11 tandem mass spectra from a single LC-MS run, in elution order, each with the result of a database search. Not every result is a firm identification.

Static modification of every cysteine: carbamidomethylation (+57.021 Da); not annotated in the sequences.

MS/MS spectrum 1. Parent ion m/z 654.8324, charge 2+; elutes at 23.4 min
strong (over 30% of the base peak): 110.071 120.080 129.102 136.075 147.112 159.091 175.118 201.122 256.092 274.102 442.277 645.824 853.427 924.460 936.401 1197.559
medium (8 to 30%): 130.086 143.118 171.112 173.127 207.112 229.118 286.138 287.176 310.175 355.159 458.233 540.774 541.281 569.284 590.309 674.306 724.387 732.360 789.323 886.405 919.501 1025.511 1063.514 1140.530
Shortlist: {"M(+15.99)EISKFDPVAR": 0.70, "anything else": 0.30}
Ions assigned: 175.118 y1, 645.824 p-H2O++, 120.080 imm. F, 442.277 y4, 1063.514 b9, 919.501 y8
Probable second peptide in the scan: GDTVFDTDEGPR, charge 2, m/z 654.79; its peaks: 274.102 b3, 458.233 y4, 674.306 y6, 936.401 y8

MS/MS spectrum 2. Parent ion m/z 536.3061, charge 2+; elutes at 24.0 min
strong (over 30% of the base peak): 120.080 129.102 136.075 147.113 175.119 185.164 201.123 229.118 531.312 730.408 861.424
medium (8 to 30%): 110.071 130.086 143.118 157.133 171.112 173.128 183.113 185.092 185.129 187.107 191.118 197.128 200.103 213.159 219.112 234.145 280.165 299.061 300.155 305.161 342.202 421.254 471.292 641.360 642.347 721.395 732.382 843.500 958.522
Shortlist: {"IDIAQPSISK": 0.99}
Intensity explained: 45%; Order not fixed by the main ion series: A4-Q5, P6-I8
Ions assigned: 531.312 y5, 129.102 y1-H2O, 229.118 b2, 201.123 a2, 730.408 y7, 147.113 y1, 642.347 y6-NH3, 958.522 y9, 234.145 y2, 300.155 internal-DIA, 130.086 y1-NH3, 342.202 b3, 641.360 y6-H2O

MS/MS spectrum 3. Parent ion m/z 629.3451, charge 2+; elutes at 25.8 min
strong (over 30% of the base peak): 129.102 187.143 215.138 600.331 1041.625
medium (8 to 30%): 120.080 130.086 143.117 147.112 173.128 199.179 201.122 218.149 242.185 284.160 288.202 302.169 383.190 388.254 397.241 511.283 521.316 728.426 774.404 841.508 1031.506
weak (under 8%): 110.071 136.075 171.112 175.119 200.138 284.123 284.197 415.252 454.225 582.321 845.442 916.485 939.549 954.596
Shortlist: {"LLDAAGETLAQR": 0.90}
Intensity explained: 8%; Order not fixed by the main ion series: G6-Q11
Ions assigned: 199.179 a2, 1031.506 y10, 774.404 y7, 175.119 y1, 845.442 y8, 916.485 y9
Probable second peptide in the scan: TLSIIKPDAVAK, charge 2, m/z 628.38; its peaks: 147.112 y1, 215.138 b2, 218.149 y2, 302.169 b3, 388.254 y4, 415.252 b4, 600.331 y6, 728.426 y7, 841.508 y8, 939.549 b9, 954.596 y9, 1041.625 y10

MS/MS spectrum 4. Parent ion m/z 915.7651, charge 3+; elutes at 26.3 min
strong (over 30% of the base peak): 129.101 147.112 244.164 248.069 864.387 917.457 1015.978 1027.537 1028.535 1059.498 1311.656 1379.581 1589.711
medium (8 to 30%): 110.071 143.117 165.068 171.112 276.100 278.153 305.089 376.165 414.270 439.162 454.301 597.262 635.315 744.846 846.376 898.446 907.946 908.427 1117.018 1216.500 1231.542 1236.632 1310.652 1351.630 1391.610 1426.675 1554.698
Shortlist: {"LGINDDSPELHAQDTFKGGDGKGDMK": 0.90}
Intensity explained: 35%; Order not fixed by the main ion series: L1-G2, N4-D5, P8-H11, A12-K17, G18-D20, G21-D24
Ions assigned: 129.101 y1-H2O, 1015.978 y19++, 1589.711 b15-NH3, 864.387 y9, 147.112 y1, 1059.498 y20++, 1231.542 y23++, 143.117 a2, 635.315 y6, 1554.698 y15, 846.376 y9-H2O, 278.153 y2, 1117.018 y21++, 110.071 imm. H, 171.112 b2

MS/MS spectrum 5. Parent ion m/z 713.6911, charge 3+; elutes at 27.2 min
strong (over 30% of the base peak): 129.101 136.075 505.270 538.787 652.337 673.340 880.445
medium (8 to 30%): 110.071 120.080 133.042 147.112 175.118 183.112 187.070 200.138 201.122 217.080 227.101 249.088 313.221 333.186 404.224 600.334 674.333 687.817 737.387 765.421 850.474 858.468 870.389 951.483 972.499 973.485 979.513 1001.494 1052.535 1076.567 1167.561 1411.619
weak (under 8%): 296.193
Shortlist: {"KAISEAKDEDTADIFTAASR": 0.99}
Intensity explained: 47%; Order not fixed by the main ion series: K1-A2, S4-A6, D8-E9, A18-S19
Ions assigned: 652.337 y6, 505.270 y5, 880.445 y8, 687.817 b13++, 765.421 y7, 404.224 y4, 175.118 y1, 951.483 y9, 200.138 b2, 120.080 imm. F, 1052.535 y10, 313.221 b3, 1167.561 y11, 1411.619 y13, 183.112 b2-NH3, 600.334 b6, 333.186 y3, 217.080 internal-SE, 201.122 internal-IS, 972.499 b9, 296.193 b3-NH3
Probable second peptide in the scan: EGYPEIAEAYKR, charge 2, m/z 713.35; its peaks: 187.070 b2, 737.387 y6, 850.474 y7, 979.513 y8, 1076.567 y9

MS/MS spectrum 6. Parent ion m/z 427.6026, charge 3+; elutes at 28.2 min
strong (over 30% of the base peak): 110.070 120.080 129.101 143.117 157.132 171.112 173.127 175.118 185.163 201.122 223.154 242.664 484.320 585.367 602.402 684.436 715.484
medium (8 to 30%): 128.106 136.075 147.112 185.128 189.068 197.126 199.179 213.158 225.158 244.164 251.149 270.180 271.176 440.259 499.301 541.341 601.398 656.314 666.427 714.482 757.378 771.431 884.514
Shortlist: {"ALVIIDKVANPK": 0.90}
Intensity explained: 15%; Order not fixed by the main ion series: A1-L2, D6-N10
Ions assigned: 157.132 a2, 129.101 y1-H2O, 185.128 b2, 771.431 y7, 884.514 y8, 147.112 y1, 244.164 y2, 499.301 y9++

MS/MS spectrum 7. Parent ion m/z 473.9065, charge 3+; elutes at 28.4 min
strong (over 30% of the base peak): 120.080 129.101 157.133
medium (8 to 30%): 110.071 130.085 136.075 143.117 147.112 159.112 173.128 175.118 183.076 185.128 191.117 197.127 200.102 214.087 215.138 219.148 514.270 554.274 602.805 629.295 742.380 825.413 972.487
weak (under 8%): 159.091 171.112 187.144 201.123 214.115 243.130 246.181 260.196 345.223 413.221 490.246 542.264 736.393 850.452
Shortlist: {"ALAQFM(+15.99)LDTHTR": 0.99}
Intensity explained: 49%; Order not fixed by the main ion series: A1-L2, A3-M6, H10-T11
Ions assigned: 120.080 imm. F, 157.133 a2, 175.118 y1, 185.128 b2, 110.071 imm. H, 200.102 internal-AQ, 742.380 y6, 629.295 y5, 514.270 y4, 972.487 y8-CH4SO, 825.413 y7-CH4SO, 413.221 y3

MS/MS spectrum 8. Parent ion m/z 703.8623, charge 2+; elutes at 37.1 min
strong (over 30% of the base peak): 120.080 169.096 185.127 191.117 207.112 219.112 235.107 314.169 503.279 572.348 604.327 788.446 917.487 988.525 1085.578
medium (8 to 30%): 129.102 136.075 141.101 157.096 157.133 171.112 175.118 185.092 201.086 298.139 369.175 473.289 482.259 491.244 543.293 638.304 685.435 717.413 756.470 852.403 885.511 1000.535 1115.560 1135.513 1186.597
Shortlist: {"SFSPAEAIIEQSK": 0.99}
Intensity explained: 50%; Order not fixed by the main ion series: S1-F2, E10-K13
Ions assigned: 207.112 a2, 120.080 imm. F, 235.107 b2, 1085.578 y10, 314.169 internal-EAI, 917.487 y8, 988.525 y9, 604.327 y5, 788.446 y7, 543.293 y10++, 129.102 y1-H2O, 491.244 y4, 717.413 y6, 298.139 internal-PAE, 369.175 internal-PAEA, 482.259 internal-PAEAI

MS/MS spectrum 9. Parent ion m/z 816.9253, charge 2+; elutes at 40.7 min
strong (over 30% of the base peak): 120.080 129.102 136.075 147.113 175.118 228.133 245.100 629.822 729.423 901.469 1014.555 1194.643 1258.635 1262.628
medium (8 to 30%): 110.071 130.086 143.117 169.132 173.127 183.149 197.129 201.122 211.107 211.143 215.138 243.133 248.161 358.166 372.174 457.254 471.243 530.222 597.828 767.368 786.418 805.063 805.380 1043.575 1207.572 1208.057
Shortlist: {"VQFPM(+15.99)IGDPTATLAR": 0.90}
Intensity explained: 43%; Order not fixed by the main ion series: V1-Q2, P4-M5, G7-D8, P9-A14
Ions assigned: 729.423 y7, 228.133 b2, 901.469 y9, 1194.643 y12-CH4SO, 629.822 y12++, 120.080 imm. F, 1258.635 y12, 1014.555 y10, 175.118 y1, 597.828 y12-CH4SO++, 211.107 b2-NH3, 530.222 internal-PM(+15.99)IGD

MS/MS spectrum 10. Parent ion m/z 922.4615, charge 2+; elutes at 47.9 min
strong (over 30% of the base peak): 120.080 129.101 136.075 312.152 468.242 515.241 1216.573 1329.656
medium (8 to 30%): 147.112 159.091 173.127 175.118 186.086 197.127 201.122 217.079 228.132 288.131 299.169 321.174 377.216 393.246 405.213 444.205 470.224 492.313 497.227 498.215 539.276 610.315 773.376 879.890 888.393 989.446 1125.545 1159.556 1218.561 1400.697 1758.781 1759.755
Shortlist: {"DTLNALGGLTDYAAFSSK": 0.99}
Intensity explained: 74%; Order not fixed by the main ion series: D1-T2, L3-N4, G8-L9
Ions assigned: 1216.573 y12, 515.241 b5, 129.101 y1-H2O, 120.080 imm. F, 1329.656 y13, 312.152 b3-H2O, 136.075 imm. Y, 468.242 y4, 321.174 y3, 989.446 y9, 539.276 y5, 217.079 b2, 1159.556 y11, 228.132 internal-LN, 299.169 internal-LNA, 610.315 y6, 186.086 internal-NA, 498.215 b5-NH3, 773.376 y7, 444.205 b4, 888.393 y8, 497.227 b5-H2O, 147.112 y1, 1400.697 y14

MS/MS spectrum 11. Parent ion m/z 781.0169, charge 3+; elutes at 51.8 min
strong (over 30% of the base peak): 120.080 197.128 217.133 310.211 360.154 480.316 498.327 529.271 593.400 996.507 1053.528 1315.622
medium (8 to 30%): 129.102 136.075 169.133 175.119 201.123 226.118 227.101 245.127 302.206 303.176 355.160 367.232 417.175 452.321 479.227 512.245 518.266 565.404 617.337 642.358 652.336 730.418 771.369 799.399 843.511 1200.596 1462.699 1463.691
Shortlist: {"EHGFWNPEEGPFDFAAAYTR": 0.60, "anything else": 0.40}
Ions assigned: 120.080 imm. F, 175.119 y1, 136.075 imm. Y, 652.336 y6, 799.399 y7, 227.101 b4-H2O++

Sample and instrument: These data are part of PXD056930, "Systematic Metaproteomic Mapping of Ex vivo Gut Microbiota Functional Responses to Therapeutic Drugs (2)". The study tests how 312 therapeutic compounds affect the metaproteomes of six ex vivo cultured human gut microbiota, looking at functional redundancy and antimicrobial resistance proteins. This deposit holds two label-free runs from the drug-screen plates. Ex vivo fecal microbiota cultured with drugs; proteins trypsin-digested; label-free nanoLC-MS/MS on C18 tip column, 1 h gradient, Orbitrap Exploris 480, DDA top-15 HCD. Sample details: organism: human gut metagenome; material: feces (ex vivo cultured gut microbiota). For digestion, trypsin was used. Tandem mass spectra were obtained on Orbitrap Exploris 480 by means of HCD fragmentation.